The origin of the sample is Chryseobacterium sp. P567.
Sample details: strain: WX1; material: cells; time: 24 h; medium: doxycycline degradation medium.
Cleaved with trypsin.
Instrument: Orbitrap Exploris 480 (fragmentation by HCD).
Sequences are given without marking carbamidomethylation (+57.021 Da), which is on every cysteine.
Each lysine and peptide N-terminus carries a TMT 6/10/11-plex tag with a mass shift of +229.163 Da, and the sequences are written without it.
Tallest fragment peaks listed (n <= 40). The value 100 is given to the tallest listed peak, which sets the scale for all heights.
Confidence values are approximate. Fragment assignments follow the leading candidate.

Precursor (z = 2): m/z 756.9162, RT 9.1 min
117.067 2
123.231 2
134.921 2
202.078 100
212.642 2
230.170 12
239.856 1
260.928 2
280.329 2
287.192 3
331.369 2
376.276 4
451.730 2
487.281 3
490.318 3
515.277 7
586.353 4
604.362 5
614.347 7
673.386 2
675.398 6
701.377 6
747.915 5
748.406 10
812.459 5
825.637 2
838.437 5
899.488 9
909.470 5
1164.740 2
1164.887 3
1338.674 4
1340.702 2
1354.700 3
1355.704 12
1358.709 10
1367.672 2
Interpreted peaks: 376.276 is y1 +K, 490.318 is y2 +N, 604.362 is y3 +N, 675.398 is y4 +A, 812.459 is y5 +H, 899.488 is y6 +S, 287.192 is b1 +G, 515.277 is b3 +NN, 614.347 is b4 +V, 701.377 is b5 +S, 838.437 is b6 +H, 909.470 is b7 +A, 586.353 is y3-H2O, 487.281 is a3, 673.386 is a5, 747.915 is p-H2O++, 748.406 is p-NH3++, 230.170 is tag ion
Peptide call: GNNVSHANNK
How sure: 0.99
Mods: only the fixed ones
Elemental formula: C57[13C]8H107N19[15N]2O20
Calculated mass: 1511.8210 Da
Mass error: -2.1 ppm
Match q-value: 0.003
Protein match: Large ribosomal subunit protein bL28 (rpmB, A0A1Z3W4J5)
Position in protein: 15-24
Specificity: one end was not made by the enzyme
Order not fixed by the main ion series: none